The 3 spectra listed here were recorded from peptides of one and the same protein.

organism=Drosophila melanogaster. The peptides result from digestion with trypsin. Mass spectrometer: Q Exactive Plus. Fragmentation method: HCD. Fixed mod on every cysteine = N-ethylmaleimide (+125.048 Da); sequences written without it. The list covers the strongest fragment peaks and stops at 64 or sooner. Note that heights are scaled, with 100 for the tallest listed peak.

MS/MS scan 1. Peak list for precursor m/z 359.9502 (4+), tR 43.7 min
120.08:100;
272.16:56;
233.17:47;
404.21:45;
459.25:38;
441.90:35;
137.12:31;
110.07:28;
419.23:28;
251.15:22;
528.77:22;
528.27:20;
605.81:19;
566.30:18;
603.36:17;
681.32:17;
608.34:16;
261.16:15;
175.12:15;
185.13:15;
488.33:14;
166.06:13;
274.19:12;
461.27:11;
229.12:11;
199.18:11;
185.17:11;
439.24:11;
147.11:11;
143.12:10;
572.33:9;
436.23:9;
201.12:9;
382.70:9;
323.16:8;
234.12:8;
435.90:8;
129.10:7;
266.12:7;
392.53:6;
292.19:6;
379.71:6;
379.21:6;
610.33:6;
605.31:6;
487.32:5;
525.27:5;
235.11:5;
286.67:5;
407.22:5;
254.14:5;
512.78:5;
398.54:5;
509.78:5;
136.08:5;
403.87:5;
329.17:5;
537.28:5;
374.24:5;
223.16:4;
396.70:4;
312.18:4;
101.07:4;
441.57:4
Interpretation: LIHQQK[Label:13C(6)15N(2)]DFFSR[Label:13C(6)15N(4)]
Estimated probability: 99%
Runners-up: none close
Annotation:
imm. F	120.08
y2	272.16
y9(3+)	404.21
y10(3+)	441.90
imm. H	110.07
y3	419.23
int(IH)	251.15
y8-NH3(2+)	528.77
y8-H2O(2+)	528.27
y9(2+)	605.81
y4	566.30
y5	681.32
y1	185.13
a2	199.18
int(HQ)	266.12
int(IHQ)	379.21
int(FS)	235.11
b8(2+)	509.78
y8(2+)	537.28
int(IH-CO)	223.16
imm. Q	101.07

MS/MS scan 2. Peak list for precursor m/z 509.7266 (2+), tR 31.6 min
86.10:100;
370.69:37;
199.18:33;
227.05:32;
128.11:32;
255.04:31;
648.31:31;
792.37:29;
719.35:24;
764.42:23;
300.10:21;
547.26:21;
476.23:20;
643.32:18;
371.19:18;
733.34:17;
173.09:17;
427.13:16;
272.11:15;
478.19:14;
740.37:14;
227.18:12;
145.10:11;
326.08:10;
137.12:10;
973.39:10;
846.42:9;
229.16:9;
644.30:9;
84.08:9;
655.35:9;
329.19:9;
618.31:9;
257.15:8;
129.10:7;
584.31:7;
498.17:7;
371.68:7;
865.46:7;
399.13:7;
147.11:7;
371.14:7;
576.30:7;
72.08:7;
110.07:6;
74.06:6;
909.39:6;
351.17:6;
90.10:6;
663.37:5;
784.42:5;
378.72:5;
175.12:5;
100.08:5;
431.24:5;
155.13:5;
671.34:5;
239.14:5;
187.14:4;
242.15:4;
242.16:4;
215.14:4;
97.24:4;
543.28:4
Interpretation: CAATAM[Oxidation]SSK[Label:13C(6)15N(2)]
Estimated probability: 99%
Runners-up: none close
Annotation:
y6	648.31
y7	719.35
b2	300.10
y5	547.26
y4	476.23
a2	272.11
y1-H2O	137.12
y7-CH4SO	655.35
y3	329.19
y6-CH4SO	584.31
b3	371.14
imm. T	74.06
y7-H2O(2+)	351.17
y1	155.13
y2	242.16

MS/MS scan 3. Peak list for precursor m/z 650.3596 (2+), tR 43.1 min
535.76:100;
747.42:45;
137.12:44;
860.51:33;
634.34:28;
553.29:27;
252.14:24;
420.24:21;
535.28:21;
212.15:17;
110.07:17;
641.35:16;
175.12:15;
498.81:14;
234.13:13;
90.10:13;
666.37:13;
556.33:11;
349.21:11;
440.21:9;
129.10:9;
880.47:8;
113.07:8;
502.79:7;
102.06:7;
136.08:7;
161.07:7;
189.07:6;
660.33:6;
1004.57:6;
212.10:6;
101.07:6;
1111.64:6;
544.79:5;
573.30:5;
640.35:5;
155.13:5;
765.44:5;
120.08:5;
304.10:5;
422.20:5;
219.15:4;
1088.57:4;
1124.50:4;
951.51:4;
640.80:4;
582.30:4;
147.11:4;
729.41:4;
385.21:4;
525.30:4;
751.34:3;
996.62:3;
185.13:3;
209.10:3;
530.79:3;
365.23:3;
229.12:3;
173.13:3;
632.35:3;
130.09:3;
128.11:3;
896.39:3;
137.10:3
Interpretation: GMDK[Label:13C(6)15N(2)]LIVDAHGK[Label:13C(6)15N(2)]
Estimated probability: 99%
Runners-up: none close
Annotation:
y7	747.42
y1-H2O	137.12
y8	860.51
y6	634.34
b5	553.29
int(DK[Label:13C(6)15N(2)])	252.14
y4	420.24
y5	535.28
y2	212.15
imm. H	110.07
prec-H2O(2+)	641.35
y9(2+)	498.81
b6	666.37
y10(2+)	556.33
y3	349.21
b4	440.21
b8	880.47
a2	161.07
b2	189.07
y10	1111.64
b10(2+)	544.79
b11(2+)	573.30
y1	155.13
b7	765.44
b3	304.10
b4-H2O	422.20
b10	1088.57
b9	951.51
y7-H2O	729.41
a5	525.30
y9	996.62
int(AH)	209.10
int(DK[Label:13C(6)15N(2)]L)	365.23

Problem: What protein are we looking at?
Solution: T-complex protein 1 subunit eta (CCT7, Q9VHL2).

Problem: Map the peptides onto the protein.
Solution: GMDKLIVDAHGK (43-54), CAATAMSSK (157-165), LIHQQKDFFSR (166-176).

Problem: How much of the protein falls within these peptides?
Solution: Coverage: 32 of 544 residues, 6%.